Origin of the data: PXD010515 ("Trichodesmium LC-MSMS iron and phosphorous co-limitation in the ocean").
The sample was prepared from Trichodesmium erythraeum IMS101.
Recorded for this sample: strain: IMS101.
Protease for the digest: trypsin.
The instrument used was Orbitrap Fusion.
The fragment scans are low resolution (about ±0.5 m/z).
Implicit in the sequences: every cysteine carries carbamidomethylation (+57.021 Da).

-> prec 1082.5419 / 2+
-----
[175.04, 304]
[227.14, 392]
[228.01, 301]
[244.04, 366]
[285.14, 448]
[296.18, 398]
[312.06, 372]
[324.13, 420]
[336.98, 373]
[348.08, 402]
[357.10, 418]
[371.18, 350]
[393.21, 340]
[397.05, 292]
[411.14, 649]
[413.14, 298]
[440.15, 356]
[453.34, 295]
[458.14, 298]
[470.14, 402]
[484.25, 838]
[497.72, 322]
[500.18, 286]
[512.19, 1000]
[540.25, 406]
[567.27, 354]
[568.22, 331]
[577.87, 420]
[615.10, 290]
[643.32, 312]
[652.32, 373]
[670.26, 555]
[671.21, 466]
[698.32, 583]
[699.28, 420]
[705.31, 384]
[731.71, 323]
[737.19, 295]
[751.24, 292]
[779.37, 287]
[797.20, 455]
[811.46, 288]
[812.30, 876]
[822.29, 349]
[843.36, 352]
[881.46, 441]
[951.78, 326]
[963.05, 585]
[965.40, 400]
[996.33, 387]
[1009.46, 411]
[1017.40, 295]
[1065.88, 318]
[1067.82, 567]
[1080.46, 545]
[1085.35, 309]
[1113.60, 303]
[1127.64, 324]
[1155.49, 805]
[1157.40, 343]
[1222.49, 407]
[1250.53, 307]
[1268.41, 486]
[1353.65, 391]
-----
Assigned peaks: b3-18 (357.10), y3 (411.14), b4 (512.19), y4 (540.25), b5 (698.32), y6-17 (751.24), b6 (811.46), y8 (1009.46), y17-18^2 or y17-17^2 (1017.40), y9 (1080.46), b10 (1155.49), b11-18 (1250.53), y12 (1353.65)
Ranked matches:
#1 LNFHWLSADALQEVEYTK 99%
Modified residues: none
Formula: C100H146N24O30
Backbone bonds with an ion: 7 of 17
Protein's organism: Trichodesmium erythraeum
Measured neutral mass: 2163.069 Da